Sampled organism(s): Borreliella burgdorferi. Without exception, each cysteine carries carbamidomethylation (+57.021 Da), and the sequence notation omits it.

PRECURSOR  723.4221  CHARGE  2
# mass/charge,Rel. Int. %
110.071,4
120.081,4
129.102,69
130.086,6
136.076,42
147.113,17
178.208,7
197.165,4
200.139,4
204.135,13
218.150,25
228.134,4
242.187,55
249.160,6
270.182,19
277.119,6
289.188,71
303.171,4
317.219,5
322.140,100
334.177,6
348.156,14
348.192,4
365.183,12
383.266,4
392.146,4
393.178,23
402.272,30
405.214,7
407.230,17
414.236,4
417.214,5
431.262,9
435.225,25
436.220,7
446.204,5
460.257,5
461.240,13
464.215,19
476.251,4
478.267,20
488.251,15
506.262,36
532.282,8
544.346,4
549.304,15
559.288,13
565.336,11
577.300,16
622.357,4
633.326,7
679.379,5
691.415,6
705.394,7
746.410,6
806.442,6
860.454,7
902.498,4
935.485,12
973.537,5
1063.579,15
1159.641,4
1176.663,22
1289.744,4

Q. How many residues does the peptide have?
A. It has 13 residues.

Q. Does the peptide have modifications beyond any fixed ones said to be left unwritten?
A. Yes, acetylation on the N-terminus.

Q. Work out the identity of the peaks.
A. 147.11 (y1 +K) | 218.15 (y2 +A) | 289.19 (y3 +A) | 402.27 (y4 +I) | 902.50 (y9) | 303.17 (b2 +(+42.01)-IF) | 431.26 (b3 +K) | 544.35 (b4 +I) | 129.10 (y1-H2O) | 130.09 (y1-NH3) | 200.14 (y2-H2O) | 414.24 (b3-NH3) | 120.08 (immonium F)

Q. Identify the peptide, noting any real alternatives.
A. (+42.01)-IFKILNSEGIAAK, very high

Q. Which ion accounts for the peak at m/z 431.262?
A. The peak at m/z 431.262 is the ion b3, which here means the first 3 residues (IFK), charge 1+.

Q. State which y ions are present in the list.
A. y1, y2, y3, y4 and y9.